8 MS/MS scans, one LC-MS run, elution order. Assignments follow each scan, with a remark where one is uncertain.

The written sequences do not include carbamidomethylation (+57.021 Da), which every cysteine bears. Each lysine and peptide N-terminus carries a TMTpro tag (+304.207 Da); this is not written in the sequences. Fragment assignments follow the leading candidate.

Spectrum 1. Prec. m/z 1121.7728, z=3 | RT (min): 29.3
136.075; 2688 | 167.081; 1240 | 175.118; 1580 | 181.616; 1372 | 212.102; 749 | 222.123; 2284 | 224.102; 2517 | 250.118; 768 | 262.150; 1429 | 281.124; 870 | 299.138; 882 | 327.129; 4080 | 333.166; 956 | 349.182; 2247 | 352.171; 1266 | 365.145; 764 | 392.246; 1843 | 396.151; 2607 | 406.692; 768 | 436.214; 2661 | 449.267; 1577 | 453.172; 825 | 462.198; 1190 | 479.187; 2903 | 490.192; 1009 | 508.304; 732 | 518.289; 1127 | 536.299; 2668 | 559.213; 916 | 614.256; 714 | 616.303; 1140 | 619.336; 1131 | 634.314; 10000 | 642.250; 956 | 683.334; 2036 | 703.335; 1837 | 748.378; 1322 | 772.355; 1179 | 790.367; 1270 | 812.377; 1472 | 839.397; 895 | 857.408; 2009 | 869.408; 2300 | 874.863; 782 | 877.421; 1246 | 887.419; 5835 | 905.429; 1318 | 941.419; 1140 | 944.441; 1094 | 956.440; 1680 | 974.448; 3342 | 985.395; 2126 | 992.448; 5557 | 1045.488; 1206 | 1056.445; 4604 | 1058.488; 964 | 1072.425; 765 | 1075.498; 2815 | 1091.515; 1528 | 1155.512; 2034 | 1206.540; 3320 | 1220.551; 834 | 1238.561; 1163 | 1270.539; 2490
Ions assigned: 634.314 is y6, 887.419 is y9-H3PO4, 992.448 is b7-CH4SO, 1056.445 is b7, 327.129 is internal-PGGD, 974.448 is y10-H3PO4, 1206.540 is b9-CH4SO, 1075.498 is y11-H3PO4, 136.075 is immonium Y, 536.299 is b3, 436.214 is y4, 1270.539 is b9, 349.182 is y3, 985.395 is y9, 683.334 is b4, 1155.512 is b8, 392.246 is b1, 703.335 is y7-H3PO4, 175.118 is y1, 449.267 is b2, 1091.515 is b8-CH4SO, 812.377 is b5, 262.150 is y2, 748.378 is b5-CH4SO, 790.367 is y8-H3PO4, 352.171 is y7-H3PO4++, 877.421 is b6-CH4SO, 1238.561 is y12-H3PO4, 616.303 is y6-H2O, 941.419 is b6, 619.336 is b4-CH4SO, 518.289 is b3-H2O, 490.192 is internal-PGGDY, 1072.425 is y10, 212.102 is internal-PGG, 508.304 is a3
Candidate: SGSM[Oxidation]EEDVDTS[Phospho]PGGDYYTSPSS[Phospho]PTSSSR (prob. 0.85) or SGSM[Oxidation]EEDVDT[Phospho]SPGGDYYTSPSS[Phospho]PTSSSR (prob. 0.10)
The doubt is over which residue is modified.
Monoisotopic mass: 3362.3019 Da
Neutral mass: 3362.297 Da

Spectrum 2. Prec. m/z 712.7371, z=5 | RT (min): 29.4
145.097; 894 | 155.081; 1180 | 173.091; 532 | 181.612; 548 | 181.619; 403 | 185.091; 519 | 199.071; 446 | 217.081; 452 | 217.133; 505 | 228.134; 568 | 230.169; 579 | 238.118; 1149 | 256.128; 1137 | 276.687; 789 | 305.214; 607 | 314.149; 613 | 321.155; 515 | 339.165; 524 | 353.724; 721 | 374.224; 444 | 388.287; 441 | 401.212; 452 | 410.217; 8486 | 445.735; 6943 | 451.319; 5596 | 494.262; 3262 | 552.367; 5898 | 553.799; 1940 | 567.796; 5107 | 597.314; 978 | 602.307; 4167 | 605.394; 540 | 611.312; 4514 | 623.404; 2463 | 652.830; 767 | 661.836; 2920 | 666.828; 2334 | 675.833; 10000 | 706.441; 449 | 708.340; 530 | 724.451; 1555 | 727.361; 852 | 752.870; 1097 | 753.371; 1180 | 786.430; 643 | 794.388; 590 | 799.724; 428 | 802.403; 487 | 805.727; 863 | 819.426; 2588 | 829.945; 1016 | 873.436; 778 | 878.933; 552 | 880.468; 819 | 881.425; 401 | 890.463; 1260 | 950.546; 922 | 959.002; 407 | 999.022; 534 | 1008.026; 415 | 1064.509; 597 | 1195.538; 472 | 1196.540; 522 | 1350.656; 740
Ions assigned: 675.833 is b10++, 410.217 is b5++, 445.735 is b6++, 552.367 is y2, 451.319 is y1, 567.796 is b8++, 611.312 is b9++, 602.307 is b9-H2O++, 494.262 is b7++, 819.426 is b5, 623.404 is y3, 666.828 is b10-H2O++, 553.799 is y8-H3PO4++, 724.451 is y4, 890.463 is b6, 155.081 is internal-PG, 753.371 is b12++ iso1, 752.870 is b12++, 950.546 is y6, 145.097 is internal-TA-CO, 276.687 is y2++, 873.436 is b6-NH3, 1350.656 is b10, 353.724 is y4-H2O++, 305.214 is tag ion, 794.388 is b13-H3PO4++, 605.394 is y3-H2O, 173.091 is internal-TA, 185.091 is internal-PS, 802.403 is b5-NH3, 217.081 is internal-SE, 401.212 is b5-H2O++, 706.441 is y4-H2O, 199.071 is internal-SE-H2O
Candidate: RGEGDAPFSEPGT[Phospho]TSTQRPSS[Phospho]PETATK (prob. 0.30) or RGEGDAPFSEPGT[Phospho]TS[Phospho]TQRPSSPETATK (prob. 0.10) or RGEGDAPFSEPGTTS[Phospho]TQRPSS[Phospho]PETATK (prob. 0.10) or RGEGDAPFSEPGTTSTQRPS[Phospho]S[Phospho]PETATK (prob. 0.10)
The doubt is over which residue is modified.
Neutral mass: 3558.649 Da

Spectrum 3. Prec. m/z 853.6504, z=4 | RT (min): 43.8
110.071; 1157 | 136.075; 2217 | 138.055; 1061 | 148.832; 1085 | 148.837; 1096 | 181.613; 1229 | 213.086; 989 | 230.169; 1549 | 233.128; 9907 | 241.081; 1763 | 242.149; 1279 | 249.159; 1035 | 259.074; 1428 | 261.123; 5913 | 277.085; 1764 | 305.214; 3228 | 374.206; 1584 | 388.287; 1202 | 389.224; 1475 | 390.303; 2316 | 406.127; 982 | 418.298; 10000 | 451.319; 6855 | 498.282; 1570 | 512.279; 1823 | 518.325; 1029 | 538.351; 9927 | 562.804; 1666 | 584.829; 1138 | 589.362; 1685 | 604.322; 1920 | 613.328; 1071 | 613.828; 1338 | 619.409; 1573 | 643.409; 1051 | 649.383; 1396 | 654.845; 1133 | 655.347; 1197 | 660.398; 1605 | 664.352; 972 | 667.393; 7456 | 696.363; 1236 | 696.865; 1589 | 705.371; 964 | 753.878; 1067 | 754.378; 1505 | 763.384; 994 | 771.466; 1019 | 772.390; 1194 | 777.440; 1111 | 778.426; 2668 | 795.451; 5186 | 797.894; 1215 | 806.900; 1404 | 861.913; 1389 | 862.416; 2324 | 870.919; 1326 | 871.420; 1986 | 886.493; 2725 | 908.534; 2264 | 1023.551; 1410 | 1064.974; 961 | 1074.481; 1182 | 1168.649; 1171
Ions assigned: 418.298 is b1, 538.351 is y2, 233.128 is internal-PY-CO, 667.393 is y3, 451.319 is y1, 261.123 is internal-PY, 795.451 is y4, 305.214 is tag ion, 886.493 is b5, 778.426 is y4-NH3, 390.303 is a1, 908.534 is y5, 136.075 is immonium Y, 871.420 is b13-H3PO4++ iso1, 604.322 is b8-H3PO4++, 512.279 is b6++, 277.085 is internal-EM[Oxidation], 562.804 is b7++, 374.206 is internal-PYL, 389.224 is y4-H2O++, 259.074 is internal-EM[Oxidation]-H2O, 1023.551 is b6, 649.383 is y3-H2O, 870.919 is b13-H3PO4++, 242.149 is internal-LQ, 655.347 is b9-H3PO4++ iso1, 1168.649 is y7, 110.071 is immonium H, 584.829 is y7++, 654.845 is b9-H3PO4++, 777.440 is y4-H2O, 643.409 is b3, 771.466 is b4, 406.127 is internal-EM[Oxidation]E, 705.371 is b10-H3PO4++
Candidate: LPQQDHTT[Phospho]TTDSEM[Oxidation]EEPYLQESK (prob. 0.40) or LPQQDHTTT[Phospho]TDSEM[Oxidation]EEPYLQESK (prob. 0.40) or LPQQDHT[Phospho]TTTDSEM[Oxidation]EEPYLQESK (prob. 0.05) or LPQQDHTTTT[Phospho]DSEM[Oxidation]EEPYLQESK (prob. 0.05)
The doubt is over which residue is modified.
Neutral mass: 3410.572 Da

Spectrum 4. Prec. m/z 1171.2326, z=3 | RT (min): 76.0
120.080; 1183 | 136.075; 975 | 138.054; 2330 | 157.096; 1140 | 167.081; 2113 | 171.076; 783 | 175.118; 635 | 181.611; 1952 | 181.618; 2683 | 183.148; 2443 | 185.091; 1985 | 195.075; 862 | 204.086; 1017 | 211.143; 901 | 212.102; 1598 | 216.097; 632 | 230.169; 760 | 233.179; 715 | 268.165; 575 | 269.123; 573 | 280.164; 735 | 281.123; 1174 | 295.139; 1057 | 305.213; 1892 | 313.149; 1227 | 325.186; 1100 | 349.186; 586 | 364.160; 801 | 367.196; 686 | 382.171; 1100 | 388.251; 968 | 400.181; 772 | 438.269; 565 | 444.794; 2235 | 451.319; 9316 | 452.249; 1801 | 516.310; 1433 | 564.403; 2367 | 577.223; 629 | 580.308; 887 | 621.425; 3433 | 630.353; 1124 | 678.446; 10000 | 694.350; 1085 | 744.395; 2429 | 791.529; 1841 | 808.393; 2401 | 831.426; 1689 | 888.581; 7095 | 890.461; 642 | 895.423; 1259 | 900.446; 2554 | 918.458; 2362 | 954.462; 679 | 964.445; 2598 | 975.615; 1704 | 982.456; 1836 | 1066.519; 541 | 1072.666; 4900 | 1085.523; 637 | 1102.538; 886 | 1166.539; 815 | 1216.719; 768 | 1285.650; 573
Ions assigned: 678.446 is y4, 451.319 is y1, 888.581 is y6, 1072.666 is y8, 621.425 is y3, 964.445 is b6-H2O, 183.148 is internal-PL-CO, 744.395 is b4-CH4SO, 808.393 is b4, 564.403 is y2, 918.458 is b6-CH4SO, 444.794 is y6++, 167.081 is internal-SP-H2O, 185.091 is internal-SP, 305.213 is tag ion, 791.529 is y5, 982.456 is b6, 452.249 is b1, 975.615 is y7, 831.426 is b5-CH4SO, 212.102 is internal-PN, 516.310 is b2-CH4SO, 895.423 is b5, 313.149 is internal-PNT, 120.080 is immonium F, 157.096 is internal-SP-CO, 630.353 is b3-CH4SO, 325.186 is internal-PLGG, 694.350 is b3, 295.139 is internal-PNT-H2O, 211.143 is internal-PL, 580.308 is b2, 1102.538 is b8-CH4SO, 1166.539 is b8, 400.181 is internal-PNTS, 1216.719 is y10, 954.462 is a6, 216.097 is internal-NT, 268.165 is internal-PLG, 438.269 is internal-PLGGI
Candidate: M[Oxidation]QNNSSPSIS[Phospho]PNTSFTSDGSPSPLGGIK (prob. 0.70) or M[Oxidation]QNNSSPSISPNTS[Phospho]FTSDGSPSPLGGIK (prob. 0.10) or M[Oxidation]QNNSSPSISPNTSFTS[Phospho]DGSPSPLGGIK (prob. 0.05) or M[Oxidation]QNNSSPSISPNTSFT[Phospho]SDGSPSPLGGIK (prob. 0.05)
The doubt is over which residue is modified.
Neutral mass: 3510.676 Da

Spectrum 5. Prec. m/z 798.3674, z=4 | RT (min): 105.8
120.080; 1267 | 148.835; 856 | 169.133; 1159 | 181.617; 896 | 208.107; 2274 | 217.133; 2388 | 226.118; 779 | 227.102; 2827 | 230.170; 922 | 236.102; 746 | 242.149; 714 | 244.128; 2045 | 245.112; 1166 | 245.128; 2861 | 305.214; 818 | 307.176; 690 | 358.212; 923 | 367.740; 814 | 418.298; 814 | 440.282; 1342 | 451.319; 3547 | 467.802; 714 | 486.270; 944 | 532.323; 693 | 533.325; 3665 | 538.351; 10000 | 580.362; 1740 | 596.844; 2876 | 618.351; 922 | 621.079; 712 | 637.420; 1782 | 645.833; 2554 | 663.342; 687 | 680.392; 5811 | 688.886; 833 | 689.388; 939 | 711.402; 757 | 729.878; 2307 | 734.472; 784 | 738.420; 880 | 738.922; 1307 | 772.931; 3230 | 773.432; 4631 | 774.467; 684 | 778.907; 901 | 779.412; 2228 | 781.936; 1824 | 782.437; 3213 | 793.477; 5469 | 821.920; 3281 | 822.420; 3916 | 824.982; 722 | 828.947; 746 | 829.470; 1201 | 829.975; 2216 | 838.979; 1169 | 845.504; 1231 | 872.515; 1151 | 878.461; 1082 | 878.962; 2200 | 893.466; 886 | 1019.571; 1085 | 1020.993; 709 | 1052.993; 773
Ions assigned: 538.351 is y2, 680.392 is b3, 793.477 is b4, 533.325 is b2, 451.319 is y1, 637.420 is y3, 120.080 is immonium F, 872.515 is b5-H2O, 1019.571 is b6, 358.212 is internal-FLP, 305.214 is tag ion, 418.298 is b1, 367.740 is y4++, 734.472 is y4, 1052.993 is b15-H3PO4++
Candidate: LDFLPEMM[Oxidation]VDHCS[Phospho]LNSS[Phospho]PVSK (prob. 0.45) or LDFLPEMM[Oxidation]VDHCSLNS[Phospho]S[Phospho]PVSK (prob. 0.25) or LDFLPEMM[Oxidation]VDHCS[Phospho]LNS[Phospho]SPVSK (prob. 0.15) or LDFLPEM[Oxidation]MVDHCS[Phospho]LNS[Phospho]SPVSK (prob. 0.15)
The doubt is over which residue is modified.
Neutral mass: 3189.440 Da

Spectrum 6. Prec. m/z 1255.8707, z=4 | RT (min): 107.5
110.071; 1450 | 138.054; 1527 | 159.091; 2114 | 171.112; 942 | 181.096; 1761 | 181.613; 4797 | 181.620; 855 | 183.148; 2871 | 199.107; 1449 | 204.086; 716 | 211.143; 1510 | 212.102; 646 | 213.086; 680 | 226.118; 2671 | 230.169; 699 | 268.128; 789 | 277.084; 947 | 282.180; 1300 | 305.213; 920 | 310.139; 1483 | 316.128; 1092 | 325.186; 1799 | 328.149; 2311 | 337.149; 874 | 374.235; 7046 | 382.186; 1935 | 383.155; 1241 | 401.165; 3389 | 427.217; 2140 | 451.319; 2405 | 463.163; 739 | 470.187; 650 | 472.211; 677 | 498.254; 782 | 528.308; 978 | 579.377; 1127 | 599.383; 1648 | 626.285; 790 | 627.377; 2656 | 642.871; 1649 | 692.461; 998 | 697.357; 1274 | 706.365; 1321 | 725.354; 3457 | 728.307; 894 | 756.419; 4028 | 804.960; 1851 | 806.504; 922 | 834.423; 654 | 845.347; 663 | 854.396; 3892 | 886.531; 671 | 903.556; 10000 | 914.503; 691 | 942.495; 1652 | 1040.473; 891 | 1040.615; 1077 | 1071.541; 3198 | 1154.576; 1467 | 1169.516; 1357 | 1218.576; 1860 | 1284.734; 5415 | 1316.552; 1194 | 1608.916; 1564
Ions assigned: 903.556 is y5, 1284.734 is y8, 756.419 is b5-H3PO4, 854.396 is b5, 725.354 is b4, 401.165 is internal-TDSP, 1071.541 is b7-H3PO4, 183.148 is internal-PL-CO, 226.118 is internal-QP, 627.377 is b4-H3PO4, 451.319 is y1, 328.149 is internal-PTE, 427.217 is internal-PTEV, 159.091 is immonium W, 382.186 is internal-PFH, 1218.576 is b8-H3PO4, 804.960 is y11++, 325.186 is internal-PQV, 181.096 is internal-PT-H2O, 942.495 is b6-H3PO4, 642.871 is y8++, 1608.916 is y11, 211.143 is internal-PL, 310.139 is internal-PTE-H2O, 110.071 is immonium H, 199.107 is internal-PT, 1169.516 is b7, 706.365 is internal-PQVPFH, 282.180 is internal-PLA, 697.357 is a4, 1316.552 is b8, 579.377 is y2, 316.128 is internal-EW, 1040.615 is y6, 692.461 is y3, 528.308 is b3-H3PO4, 277.084 is internal-EM[Oxidation], 171.112 is internal-GI, 806.504 is y4, 305.213 is tag ion, 1040.473 is b6, 626.285 is b3, 498.254 is internal-PLATD, 463.163 is internal-WEM[Oxidation], 213.086 is internal-DP, 472.211 is b1, 886.531 is y5-NH3, 212.102 is internal-PN
Candidate: S[Phospho]PGVEWEM[Oxidation]PLATDSPTSDPTEVVNGISSQPQVPFHPNLQK (prob. 0.90)
Monoisotopic mass: 5019.4499 Da
Neutral mass: 5019.454 Da

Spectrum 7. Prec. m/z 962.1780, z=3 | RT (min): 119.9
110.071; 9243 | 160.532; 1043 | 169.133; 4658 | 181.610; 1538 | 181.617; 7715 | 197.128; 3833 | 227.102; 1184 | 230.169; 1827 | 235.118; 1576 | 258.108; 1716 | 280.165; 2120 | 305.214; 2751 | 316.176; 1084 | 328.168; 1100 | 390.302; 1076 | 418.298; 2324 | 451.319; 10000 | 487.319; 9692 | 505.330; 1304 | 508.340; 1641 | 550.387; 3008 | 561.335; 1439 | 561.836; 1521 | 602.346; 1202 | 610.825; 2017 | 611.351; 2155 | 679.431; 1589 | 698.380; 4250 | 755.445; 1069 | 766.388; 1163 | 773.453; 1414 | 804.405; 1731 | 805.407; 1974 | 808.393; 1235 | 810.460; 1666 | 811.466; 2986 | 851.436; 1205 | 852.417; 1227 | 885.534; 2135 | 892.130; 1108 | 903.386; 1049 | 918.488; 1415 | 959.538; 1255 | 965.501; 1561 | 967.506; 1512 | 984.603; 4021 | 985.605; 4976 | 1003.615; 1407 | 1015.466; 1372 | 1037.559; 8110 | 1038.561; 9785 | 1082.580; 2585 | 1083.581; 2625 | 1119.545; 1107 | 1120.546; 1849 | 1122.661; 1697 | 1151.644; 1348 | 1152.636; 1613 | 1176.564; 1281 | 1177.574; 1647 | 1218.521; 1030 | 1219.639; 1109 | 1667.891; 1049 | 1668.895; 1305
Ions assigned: 451.319 is y1, 1038.561 is y6 iso1, 487.319 is b2-H3PO4, 110.071 is immonium H, 1037.559 is y6, 985.605 is b7-H3PO4 iso1, 698.380 is y3, 984.603 is b7-H3PO4, 811.466 is y4, 305.214 is tag ion, 1083.581 is b7 iso1, 1082.580 is b7, 418.298 is b1, 611.351 is y2, 885.534 is b6-H3PO4, 965.501 is b6-H2O, 561.836 is b8-H3PO4++ iso1, 561.335 is b8-H3PO4++, 852.417 is b5-H2O, 1219.639 is b8, 328.168 is internal-PVM, 390.302 is a1
Candidate: LS[Phospho]PTSLVHPVMSTLPELSCK (prob. 0.50) or LSPT[Phospho]SLVHPVMSTLPELSCK (prob. 0.40)
The doubt is over which residue is modified.
Neutral mass: 2883.512 Da

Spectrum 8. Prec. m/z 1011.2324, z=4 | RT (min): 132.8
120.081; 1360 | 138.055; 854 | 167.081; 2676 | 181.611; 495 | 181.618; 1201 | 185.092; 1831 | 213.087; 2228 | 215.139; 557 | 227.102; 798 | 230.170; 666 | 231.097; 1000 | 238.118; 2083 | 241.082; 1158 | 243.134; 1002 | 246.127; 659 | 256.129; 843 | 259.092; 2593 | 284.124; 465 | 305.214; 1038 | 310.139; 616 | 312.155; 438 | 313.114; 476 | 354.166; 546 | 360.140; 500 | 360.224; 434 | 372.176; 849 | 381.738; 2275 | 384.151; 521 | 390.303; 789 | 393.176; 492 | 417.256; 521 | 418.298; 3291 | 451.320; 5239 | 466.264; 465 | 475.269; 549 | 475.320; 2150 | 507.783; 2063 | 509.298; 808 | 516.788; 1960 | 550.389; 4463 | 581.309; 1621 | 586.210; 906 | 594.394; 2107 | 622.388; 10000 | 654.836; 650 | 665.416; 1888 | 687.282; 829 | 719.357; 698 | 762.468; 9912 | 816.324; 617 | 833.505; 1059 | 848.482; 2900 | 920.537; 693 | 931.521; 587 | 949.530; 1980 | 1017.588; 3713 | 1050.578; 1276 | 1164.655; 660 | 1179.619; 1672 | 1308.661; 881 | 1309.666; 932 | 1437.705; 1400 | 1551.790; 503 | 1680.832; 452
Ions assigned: 622.388 is b3, 762.468 is y4, 451.320 is y1, 550.389 is y2, 1017.588 is y7, 418.298 is b1, 848.482 is b5, 167.081 is internal-PS-H2O, 259.092 is internal-EE, 381.738 is y4++, 213.087 is internal-PD, 475.320 is b2, 594.394 is a3, 238.118 is internal-PSA-H2O, 949.530 is b6, 665.416 is y3, 185.092 is internal-PS, 1179.619 is b8, 1437.705 is b10, 120.081 is immonium F, 1050.578 is b7, 241.082 is internal-EE-H2O, 833.505 is y5, 305.214 is tag ion, 243.134 is internal-EL, 231.097 is internal-ET, 1309.666 is b9 iso1, 1308.661 is b9, 372.176 is internal-EEL, 256.129 is internal-PSA, 687.282 is internal-PETTEE, 509.298 is y7++, 227.102 is internal-PE, 390.303 is a1, 920.537 is y6, 1164.655 is y8, 931.521 is b6-H2O, 215.139 is internal-EL-CO, 354.166 is internal-EEL-H2O, 417.256 is y5++, 360.140 is internal-TEE, 284.124 is internal-APD, 312.155 is internal-PDV
Candidate: IGFPETTEEELEEIAS[Phospho]ENSDCIFPSAPDVK (prob. 0.50) or IGFPETTEEELEEIASENS[Phospho]DCIFPSAPDVK (prob. 0.50)
The doubt is over which residue is modified.
Neutral mass: 4040.900 Da

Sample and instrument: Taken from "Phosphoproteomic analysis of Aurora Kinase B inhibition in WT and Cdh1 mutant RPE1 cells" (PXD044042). The sample was obtained from Homo sapiens. Protein cleavage by trypsin. The peptide ions were fragmented by HCD; the mass spectrometer was Orbitrap Eclipse.